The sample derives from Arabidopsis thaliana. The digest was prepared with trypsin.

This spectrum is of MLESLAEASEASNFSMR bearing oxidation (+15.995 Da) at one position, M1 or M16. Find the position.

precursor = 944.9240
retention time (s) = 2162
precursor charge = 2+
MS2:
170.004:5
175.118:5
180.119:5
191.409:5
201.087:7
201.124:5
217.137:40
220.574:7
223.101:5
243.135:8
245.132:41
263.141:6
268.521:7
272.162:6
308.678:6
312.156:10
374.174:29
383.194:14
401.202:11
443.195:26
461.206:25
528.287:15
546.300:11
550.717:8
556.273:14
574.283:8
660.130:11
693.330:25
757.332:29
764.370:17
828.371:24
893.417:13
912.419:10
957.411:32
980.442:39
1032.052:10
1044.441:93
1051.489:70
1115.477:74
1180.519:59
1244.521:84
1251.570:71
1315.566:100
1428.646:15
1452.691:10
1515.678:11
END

The modification must be on M16, not on M1, to fit y9+ at 1044.441, y11+ at 1244.521 and y12+ at 1315.566. Site = M16; peptide = MLESLAEASEASNFSM[Oxidation]R.

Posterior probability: 99%
Peak annotations: 175.12 (y1+), 201.09 (int. AE), 201.12 (int. SL), 217.14 (a2+), 243.14 (int. LE), 245.13 (b2+), 272.16 (int. SLA), 374.17 (b3+), 401.20 (int. ESLA), 443.20 (b4-H2O+), 461.21 (b4+), 546.30 (a5+), 556.27 (b5-H2O+), 574.28 (b5+), 693.33 (y6-CH4SO+), 757.33 (y6+), 764.37 (y7-CH4SO+), 828.37 (y7+), 893.42 (y8-CH4SO+), 957.41 (y8+), 980.44 (y9-CH4SO+), 1044.44 (y9+), 1115.48 (y10+), 1180.52 (y11-CH4SO+), 1244.52 (y11+), 1315.57 (y12+), 1428.65 (y13+), 1515.68 (y14+)